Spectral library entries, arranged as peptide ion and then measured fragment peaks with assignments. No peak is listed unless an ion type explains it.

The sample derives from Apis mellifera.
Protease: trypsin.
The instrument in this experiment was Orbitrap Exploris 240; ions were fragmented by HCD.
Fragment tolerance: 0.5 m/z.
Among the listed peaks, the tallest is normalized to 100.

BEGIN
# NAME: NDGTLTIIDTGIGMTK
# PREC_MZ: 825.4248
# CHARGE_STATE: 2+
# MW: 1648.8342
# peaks
    230.21 ... 100 = b2
    436.25 ... 68 = y4
    370.20 ... 67 = b4-H2O
    707.44 ... 39 = y7
    388.17 ... 38 = b4
    822.48 ... 33 = y8
    248.23 ... 33 = y2
    935.53 ... 30 = y9
    213.18 ... 27 = b2-NH3
    287.18 ... 27 = b3
    606.41 ... 24 = y6
    549.30 ... 21 = y5
    147.18 ... 19 = y1
    379.28 ... 18 = y3
    202.12 ... 17 = a2
    1149.73 ... 17 = y11
    602.36 ... 17 = b6
END
Estimated probability: 0.99